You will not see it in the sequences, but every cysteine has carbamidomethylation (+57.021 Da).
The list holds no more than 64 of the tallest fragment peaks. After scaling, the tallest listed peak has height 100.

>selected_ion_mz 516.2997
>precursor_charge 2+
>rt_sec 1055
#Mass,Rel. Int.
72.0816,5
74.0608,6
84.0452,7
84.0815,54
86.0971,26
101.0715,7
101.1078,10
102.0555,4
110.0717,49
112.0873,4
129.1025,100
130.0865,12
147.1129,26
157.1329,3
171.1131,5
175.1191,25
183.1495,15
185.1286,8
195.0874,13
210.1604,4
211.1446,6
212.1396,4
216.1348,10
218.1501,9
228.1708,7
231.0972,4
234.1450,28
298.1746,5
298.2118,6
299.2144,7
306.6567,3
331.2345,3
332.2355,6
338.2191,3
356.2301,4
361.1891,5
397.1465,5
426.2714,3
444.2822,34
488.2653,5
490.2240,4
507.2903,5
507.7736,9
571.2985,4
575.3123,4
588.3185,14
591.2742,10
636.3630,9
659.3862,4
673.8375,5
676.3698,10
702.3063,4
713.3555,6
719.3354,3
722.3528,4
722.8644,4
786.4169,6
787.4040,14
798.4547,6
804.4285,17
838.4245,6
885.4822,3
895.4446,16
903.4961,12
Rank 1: KVQTMPLSK, 0.99
Modified residues: none; Elemental formula: C45H82N12O13S; Calculated monoisotopic mass: 1030.5845 Da; Taxon: Frankia alni; Observed mass: 1030.585 Da
Matched peaks: [(72.0816, "imm(V)"), (74.0608, "imm(T)"), (84.0452, "imm(Q-NH3)"), (84.0815, "imm(K-NH3)"), (86.0971, "imm(L/I)"), (101.0715, "imm(Q)"), (101.1078, "a1"), (129.1025, "y1-H2O"), (130.0865, "y1-NH3"), (147.1129, "y1"), (210.1604, "b2-H2O"), (211.1446, "b2-NH3"), (216.1348, "y2-H2O"), (228.1708, "b2"), (234.1450, "y2"), (298.1746, "int. PLS"), (338.2191, "b3-H2O"), (356.2301, "b3"), (426.2714, "y4-H2O"), (444.2822, "y4"), (507.2903, "precursor-H2O++"), (588.3185, "b5"), (676.3698, "y6"), (786.4169, "y7-H2O"), (787.4040, "y7-NH3"), (798.4547, "b7"), (804.4285, "y7"), (885.4822, "b8"), (903.4961, "y8")]

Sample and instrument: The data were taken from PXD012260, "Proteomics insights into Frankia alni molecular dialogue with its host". Taxonomy: Frankia alni ACN14a. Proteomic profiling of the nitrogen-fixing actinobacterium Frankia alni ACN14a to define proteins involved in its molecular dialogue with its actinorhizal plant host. Sample details: strain: ACN14a. Digested with trypsin. The peptides were measured on Q Exactive.